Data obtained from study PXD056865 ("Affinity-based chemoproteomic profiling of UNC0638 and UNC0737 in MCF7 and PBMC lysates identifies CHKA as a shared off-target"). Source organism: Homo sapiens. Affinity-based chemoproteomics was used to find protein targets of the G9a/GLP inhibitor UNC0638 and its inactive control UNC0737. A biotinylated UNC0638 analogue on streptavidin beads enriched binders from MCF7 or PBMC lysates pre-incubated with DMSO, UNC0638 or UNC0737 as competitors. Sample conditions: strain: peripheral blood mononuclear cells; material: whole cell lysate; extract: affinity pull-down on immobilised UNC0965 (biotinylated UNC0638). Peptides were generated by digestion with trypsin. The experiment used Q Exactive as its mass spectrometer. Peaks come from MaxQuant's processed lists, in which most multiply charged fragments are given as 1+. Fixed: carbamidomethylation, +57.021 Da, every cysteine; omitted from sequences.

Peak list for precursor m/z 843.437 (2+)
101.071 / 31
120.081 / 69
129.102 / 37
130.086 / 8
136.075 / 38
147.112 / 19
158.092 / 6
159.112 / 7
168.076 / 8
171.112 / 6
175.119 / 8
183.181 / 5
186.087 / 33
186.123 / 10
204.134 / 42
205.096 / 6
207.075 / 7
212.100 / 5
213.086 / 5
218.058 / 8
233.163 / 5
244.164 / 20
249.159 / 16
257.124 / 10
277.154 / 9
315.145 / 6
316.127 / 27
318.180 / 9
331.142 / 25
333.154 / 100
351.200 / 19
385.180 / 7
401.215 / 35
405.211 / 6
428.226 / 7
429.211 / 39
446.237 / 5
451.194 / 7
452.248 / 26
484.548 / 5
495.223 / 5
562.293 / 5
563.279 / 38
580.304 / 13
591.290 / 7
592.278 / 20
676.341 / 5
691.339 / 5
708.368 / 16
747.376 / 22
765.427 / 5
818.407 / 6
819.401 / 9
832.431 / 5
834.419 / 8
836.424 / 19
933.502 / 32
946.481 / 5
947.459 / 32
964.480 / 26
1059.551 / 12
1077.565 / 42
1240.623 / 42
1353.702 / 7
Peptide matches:
1) QGFLYLQQQQTFGK	very high, 99%
Mods: none
Share of listed intensity explained: 81%
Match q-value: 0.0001
Protein: Docking protein 2 (DOK2, O60496)
Species: Homo sapiens
Fragment assignments: a1 = 101.07; imm. F = 120.08; y1-H2O = 129.10; y1-NH3 = 130.09; imm. Y = 136.08; y1 = 147.11; a2 = 158.09; b2-H2O = 168.08; b2 = 186.09; y2-H2O = 186.12; y2 = 204.13; int. GF = 205.10; int. LY-CO = 249.16; int. QQ = 257.12; int. LY = 277.15; b3-H2O = 315.15; b3-NH3 = 316.13; int. GFL = 318.18; b3 = 333.15; y3 = 351.20; int. QQQ = 385.18; int. YLQ = 405.21; b4-H2O = 428.23; b4-NH3 = 429.21; b4 = 446.24; y4 = 452.25; y5-H2O = 562.29; y5-NH3 = 563.28; y5 = 580.30; b5-H2O = 591.29; b5-NH3 = 592.28; y6-NH3 = 691.34; y6 = 708.37; y7-H2O = 818.41; y7-NH3 = 819.40; b7-H2O = 832.43; p-H2O²⁺ = 834.42; y7 = 836.42; y8-H2O = 946.48; y8-NH3 = 947.46; y8 = 964.48; y9-H2O = 1059.55; y9 = 1077.57; y10 = 1240.62; y11 = 1353.70